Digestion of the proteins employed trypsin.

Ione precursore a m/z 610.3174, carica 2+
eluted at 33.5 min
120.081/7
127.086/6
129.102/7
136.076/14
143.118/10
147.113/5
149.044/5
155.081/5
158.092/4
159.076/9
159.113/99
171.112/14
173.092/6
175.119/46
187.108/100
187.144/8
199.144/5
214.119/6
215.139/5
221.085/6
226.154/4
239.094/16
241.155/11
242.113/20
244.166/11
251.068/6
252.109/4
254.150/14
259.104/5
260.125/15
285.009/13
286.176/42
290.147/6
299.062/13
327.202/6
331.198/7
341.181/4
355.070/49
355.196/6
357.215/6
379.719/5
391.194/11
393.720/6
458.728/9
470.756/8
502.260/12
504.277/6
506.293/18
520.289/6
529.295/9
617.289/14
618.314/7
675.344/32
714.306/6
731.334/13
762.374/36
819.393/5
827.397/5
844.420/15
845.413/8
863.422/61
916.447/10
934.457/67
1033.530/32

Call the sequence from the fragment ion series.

The precursor at m/z 610.3174, charge 2+, has a neutral mass of 1218.620 Da.

y ions in order from the C-terminus, measured from water plus a proton (19.018):
y1 175.119: +156.101 = R
y2 290.147: +115.028 = D
y3 391.194: +101.047 = T
y4 504.277: +113.083 = L/I
y5 618.314: +114.037 = N
y6 675.344: +57.030 = G
y7 762.374: +87.030 = S
y8 863.422: +101.048 = T
y9 934.457: +71.035 = A
y10 1033.530: +99.073 = V
How far from the last y ion to MH+? 186.10 = a gap, perhaps W, or S + V

The b ions, taken from the N-terminus, build up from a proton (1.007):
b2 187.108: +186.101 = a gap, perhaps S + V
b3 286.176: +99.068 = V
b4 357.215: +71.039 = A

Combined: [gap 186.101]VATSGNLTDR. These steps give only the mass of each gap. Read L as L or I.

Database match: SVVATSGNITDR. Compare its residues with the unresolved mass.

- SV: calculated 186.100, observed 186.101
The whole peptide comes to 1218.620 Da, against 1218.620 measured.

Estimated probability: 99%
Peak identities: 143.118 int. VA-28 | 155.081 int. AT-18 | 158.092 y1-17 | 159.113 a2 | 171.112 int. VA | 173.092 int. AT | 175.119 y1 | 187.108 b2 | 187.144 int. IT-28 | 199.144 int. VV | 215.139 int. IT | 242.113 int. ATS-18 | 259.104 int. SGN | 260.125 int. ATS | 286.176 b3 | 290.147 y2 | 357.215 b4 | 391.194 y3 | 458.728 y9-18^2 | 504.277 y4 | 618.314 y5 | 675.344 y6 | 762.374 y7 | 845.413 y8-18 | 863.422 y8 | 916.447 y9-18 | 934.457 y9 | 1033.530 y10